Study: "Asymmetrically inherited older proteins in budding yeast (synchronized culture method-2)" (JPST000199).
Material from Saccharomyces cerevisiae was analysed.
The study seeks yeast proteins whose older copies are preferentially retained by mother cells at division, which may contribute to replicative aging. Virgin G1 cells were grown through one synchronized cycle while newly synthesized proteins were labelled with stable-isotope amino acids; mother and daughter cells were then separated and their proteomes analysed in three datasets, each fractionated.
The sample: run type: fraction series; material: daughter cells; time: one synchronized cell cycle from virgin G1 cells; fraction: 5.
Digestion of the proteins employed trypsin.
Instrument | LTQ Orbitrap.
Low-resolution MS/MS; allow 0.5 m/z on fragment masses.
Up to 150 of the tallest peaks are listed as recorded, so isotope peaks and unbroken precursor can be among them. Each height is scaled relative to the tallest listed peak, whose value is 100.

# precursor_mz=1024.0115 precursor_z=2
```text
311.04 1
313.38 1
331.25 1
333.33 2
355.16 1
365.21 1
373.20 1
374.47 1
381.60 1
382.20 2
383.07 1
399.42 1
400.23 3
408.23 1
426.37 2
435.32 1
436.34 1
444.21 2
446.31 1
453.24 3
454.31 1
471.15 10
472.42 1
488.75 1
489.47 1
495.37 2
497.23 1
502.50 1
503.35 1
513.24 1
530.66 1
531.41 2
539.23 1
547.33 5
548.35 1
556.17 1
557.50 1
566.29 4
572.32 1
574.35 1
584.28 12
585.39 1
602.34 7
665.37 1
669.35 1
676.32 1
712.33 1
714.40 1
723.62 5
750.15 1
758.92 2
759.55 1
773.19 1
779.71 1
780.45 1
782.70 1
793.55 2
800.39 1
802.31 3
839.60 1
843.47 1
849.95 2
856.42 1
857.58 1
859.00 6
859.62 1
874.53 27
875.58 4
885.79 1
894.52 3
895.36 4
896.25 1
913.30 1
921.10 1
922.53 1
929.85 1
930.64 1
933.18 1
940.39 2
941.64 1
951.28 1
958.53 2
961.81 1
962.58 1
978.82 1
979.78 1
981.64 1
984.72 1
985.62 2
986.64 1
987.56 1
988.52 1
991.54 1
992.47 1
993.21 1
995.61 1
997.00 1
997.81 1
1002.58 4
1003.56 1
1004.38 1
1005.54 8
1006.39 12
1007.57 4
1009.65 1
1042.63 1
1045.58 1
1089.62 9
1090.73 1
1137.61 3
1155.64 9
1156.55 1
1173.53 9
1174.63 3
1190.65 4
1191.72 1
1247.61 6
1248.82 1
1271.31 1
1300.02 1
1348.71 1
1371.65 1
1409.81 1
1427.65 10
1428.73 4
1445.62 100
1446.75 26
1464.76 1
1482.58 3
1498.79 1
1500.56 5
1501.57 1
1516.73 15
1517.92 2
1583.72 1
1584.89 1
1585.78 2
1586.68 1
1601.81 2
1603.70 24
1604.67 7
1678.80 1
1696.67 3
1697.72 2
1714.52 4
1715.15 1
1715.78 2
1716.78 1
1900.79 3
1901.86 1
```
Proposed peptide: TSAAISAPTGTSQPTETIGEK (0.99)
PTMs: none
Precursor mass error: -1.6 ppm
Explained intensity: 70%
Backbone bonds with an ion: 13 of 20
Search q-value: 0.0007
Protein: High-osmolarity-induced transcription protein 1 (HOT1, Q03213)
Position in protein: 100-120
Species: Saccharomyces cerevisiae
Observed mass: 2046.008 Da
Order not shown by the fragments: T1-A3, P8-T9, P14-E16, T17-I18, G19-E20
Peaks accounted for:
  333.33 y3
  444.21 b5
  547.33 y5
  548.35 y5 13C
  584.28 b7-18
  585.39 b7-18 13C
  602.34 b7
  723.62 y14^2
  758.92 y15^2
  802.31 y16^2
  859.00 y17^2
  874.53 y8
  875.58 y8 13C
  894.52 y18^2
  940.39 b11-18
  958.53 b11
  985.62 y9-17
  986.64 y9-17 13C
  1002.58 y9
  1003.56 y9 13C
  1089.62 y10
  1090.73 y10 13C
  1155.64 b13-18
  1173.53 b13
  1174.63 b13 13C
  1190.65 y11
  1191.72 y11 13C
  1247.61 y12
  1427.65 y14-18
  1445.62 y14
  1446.75 y14 13C
  1482.58 b16-18
  1500.56 b16
  1501.57 b16 13C
  1516.73 y15
  1517.92 y15 13C
  1585.78 y16-18
  1586.68 y16-18 13C
  1603.70 y16
  1604.67 y16 13C
  1696.67 b18-18
  1900.79 b20
  1901.86 b20 13C